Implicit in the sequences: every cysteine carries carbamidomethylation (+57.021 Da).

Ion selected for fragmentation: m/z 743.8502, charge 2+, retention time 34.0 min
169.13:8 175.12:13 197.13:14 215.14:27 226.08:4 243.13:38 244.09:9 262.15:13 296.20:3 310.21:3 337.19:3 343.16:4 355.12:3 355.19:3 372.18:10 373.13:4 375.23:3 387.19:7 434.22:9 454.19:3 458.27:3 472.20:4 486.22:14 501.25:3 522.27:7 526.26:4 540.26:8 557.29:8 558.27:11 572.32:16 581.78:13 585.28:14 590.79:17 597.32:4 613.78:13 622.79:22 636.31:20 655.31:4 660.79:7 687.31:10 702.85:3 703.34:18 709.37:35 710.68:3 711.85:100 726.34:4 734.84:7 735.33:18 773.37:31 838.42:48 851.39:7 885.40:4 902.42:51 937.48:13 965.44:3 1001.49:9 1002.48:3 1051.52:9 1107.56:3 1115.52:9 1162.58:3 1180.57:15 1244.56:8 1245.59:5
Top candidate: LEENVEHNM(ox)ISR
Reliability: 99%
Modified residues: oxidation on M9
Calculated mass: 1485.6882 Da
Error: -1.6 ppm
Share of listed intensity explained: 83%
Cleavages seen: 11 of 11
Protein match: Probable helicase senataxin (SETX, Q7Z333)
Location: 2237-2248
Observed mass: 1485.686 Da
Residues the ladder does not order: none
Annotation: 175.12 -> y1, 215.14 -> a2, 226.08 -> internal EN-H2O, 243.13 -> b2, 244.09 -> internal EN, 262.15 -> y2, 343.16 -> internal ENV, 355.12 -> internal EEN-H2O, 355.19 -> y6-CH4SO^2, 372.18 -> b3, 373.13 -> internal EEN, 375.23 -> y3, 387.19 -> y6^2, 458.27 -> y4-CH4SO, 472.20 -> internal EENV, 486.22 -> b4, 501.25 -> y8^2, 522.27 -> y4, 526.26 -> y9-CH4SO^2, 557.29 -> a5, 558.27 -> y9^2, 572.32 -> y5-CH4SO, 585.28 -> b5, 590.79 -> y10-CH4SO^2, 613.78 -> y10-H2O^2, 622.79 -> y10^2, 636.31 -> y5, 655.31 -> y11-CH4SO^2, 687.31 -> y11^2, 709.37 -> y6-CH4SO, 711.85 -> precursor-CH4SO^2, 734.84 -> precursor-H2O^2, 735.33 -> precursor-NH3^2, 773.37 -> y6, 838.42 -> y7-CH4SO, 851.39 -> b7, 885.40 -> y7-NH3, 902.42 -> y7, 965.44 -> b8, 1001.49 -> y8, 1115.52 -> y9, 1180.57 -> y10-CH4SO, 1244.56 -> y10

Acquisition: The biological source of the sample is Homo sapiens. The spectra were recorded with HCD fragmentation.